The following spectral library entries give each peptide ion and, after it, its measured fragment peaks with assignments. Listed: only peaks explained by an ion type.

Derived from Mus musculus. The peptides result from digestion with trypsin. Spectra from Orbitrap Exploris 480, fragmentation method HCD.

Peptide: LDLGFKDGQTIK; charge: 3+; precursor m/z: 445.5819
147.113 (62) y1
201.123 (100) a2
229.118 (58) b2
260.198 (18) y2
286.141 (24) DLG internal
361.245 (12) y3
386.716 (12) y7-NH3^2
395.229 (15) y7^2
402.160 (7) DGQT internal
468.763 (28) y8^2
488.270 (7) y9-H2O^2
497.271 (62) y9^2
544.808 (7) y10-H2O^2
546.323 (28) y5
553.813 (67) y10^2
602.329 (10) y11-H2O^2
602.822 (15) y11-NH3^2
611.330 (54) y11^2
661.350 (84) y6
771.430 (7) y7-H2O
789.439 (44) y7
936.513 (15) y8
993.525 (35) y9
Certainty: high

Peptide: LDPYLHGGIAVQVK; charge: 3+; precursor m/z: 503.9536
201.124 (100) a2
229.119 (45) b2
246.182 (28) y2
427.915 (25) y12^3
428.251 (27) y12^3+i
454.771 (54) y9^2
473.313 (14) y4
544.350 (18) y5
592.843 (19) y11^2
641.366 (55) y12^2
771.480 (60) y8
908.521 (68) y9
Certainty: high

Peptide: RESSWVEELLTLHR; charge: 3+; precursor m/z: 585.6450
175.119 (52) y1
526.314 (58) y4
639.392 (54) y5
646.299 (100) b5
745.363 (75) b6
874.411 (32) b7
1003.452 (40) b8
Certainty: high

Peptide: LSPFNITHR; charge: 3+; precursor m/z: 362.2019
120.081 (70) immonium F
173.128 (52) a2
175.120 (34) y1
201.124 (25) b2
217.134 (43) PF-CO internal
245.128 (15) PF internal
295.150 (10) y2-NH3
295.496 (9) y7^3
312.178 (24) y2
359.172 (27) PFN internal
394.218 (13) y6^2
413.225 (42) y3
442.740 (24) y7^2
526.309 (20) y4
623.320 (8) y5-NH3
640.352 (100) y5
787.418 (74) y6
Certainty: high